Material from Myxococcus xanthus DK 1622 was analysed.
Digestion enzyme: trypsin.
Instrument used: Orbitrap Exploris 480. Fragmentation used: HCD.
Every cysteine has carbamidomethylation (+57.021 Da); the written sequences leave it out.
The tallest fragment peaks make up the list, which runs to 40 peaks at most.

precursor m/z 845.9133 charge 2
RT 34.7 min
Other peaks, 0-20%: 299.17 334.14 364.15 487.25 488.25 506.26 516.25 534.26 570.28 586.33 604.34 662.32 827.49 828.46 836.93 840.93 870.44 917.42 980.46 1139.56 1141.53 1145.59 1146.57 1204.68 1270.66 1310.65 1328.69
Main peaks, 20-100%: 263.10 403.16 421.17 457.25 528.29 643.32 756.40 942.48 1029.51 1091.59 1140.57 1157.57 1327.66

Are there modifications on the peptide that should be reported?
No modification to report.

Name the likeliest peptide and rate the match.
DFTGLQSWLDAPNAR (prob. 99%)

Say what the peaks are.
y4 at 457.25; y5 at 528.29; y6 at 643.32; y7 at 756.40; y8 at 942.48; y9 at 1029.51; y10 at 1157.57; y11 at 1270.66; y12 at 1327.66; b2 at 263.10; b3 at 364.15; b4 at 421.17; b5 at 534.26; b6 at 662.32; y10-H2O at 1139.56; y10-H2O 2+ at 570.28; y12-NH3 at 1310.65; b4-H2O at 403.16; b5-H2O at 516.25; b8-H2O at 917.42; a5 at 506.26; internal GLQ at 299.17

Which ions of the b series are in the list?
b2, b3, b4, b5 and b6.

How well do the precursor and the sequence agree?
A theoretical m/z of 845.9128 puts the error at +0.6 ppm.

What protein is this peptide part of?
Dioxygenase (MXAN_5878, Q1D008), residues 231 to 245.